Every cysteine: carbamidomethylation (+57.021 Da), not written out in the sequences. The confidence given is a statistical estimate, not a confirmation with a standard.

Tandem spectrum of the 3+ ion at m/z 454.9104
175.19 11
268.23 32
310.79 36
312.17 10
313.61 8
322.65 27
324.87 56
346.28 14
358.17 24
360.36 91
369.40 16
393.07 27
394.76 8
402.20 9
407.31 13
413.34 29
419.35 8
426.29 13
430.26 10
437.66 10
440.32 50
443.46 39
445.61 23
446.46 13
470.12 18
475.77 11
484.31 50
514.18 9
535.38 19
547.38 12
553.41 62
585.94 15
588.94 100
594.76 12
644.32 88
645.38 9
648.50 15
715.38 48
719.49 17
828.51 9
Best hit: IRHQLACATHR - 99%
Elemental formula: C56H95N23O15S | Error: -0.4 ppm | Matched intensity: 60% | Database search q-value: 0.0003 | Observed mass: 1361.709 Da | Order not shown by the fragments: I1-R2
Fragment ions: 175.19 = y1; 268.23 = b4^2; 312.17 = y2; 322.65 = y5^2; 324.87 = b5^2; 358.17 = y6^2; 360.36 = b6^2; 407.31 = b3; 413.34 = y3; 440.32 = b7^2; 475.77 = b8^2; 484.31 = y4; 535.38 = b4; 547.38 = y9^2; 585.94 = b10-18^2; 594.76 = b10^2; 644.32 = y5; 645.38 = y5 iso1; 648.50 = b5; 715.38 = y6; 719.49 = b6; 828.51 = y7

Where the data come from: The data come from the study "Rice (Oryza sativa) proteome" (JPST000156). The sample material stems from Oryza sativa. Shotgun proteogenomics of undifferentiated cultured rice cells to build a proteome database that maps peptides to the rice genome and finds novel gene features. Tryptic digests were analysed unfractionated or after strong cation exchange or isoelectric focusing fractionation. Conditions of this sample: material: undifferentiated cultured cells; extract: tryptic digest. Protease for the digest: trypsin. Note that the instrument was LTQ Orbitrap. Expect fragment mass errors of up to 0.5 m/z.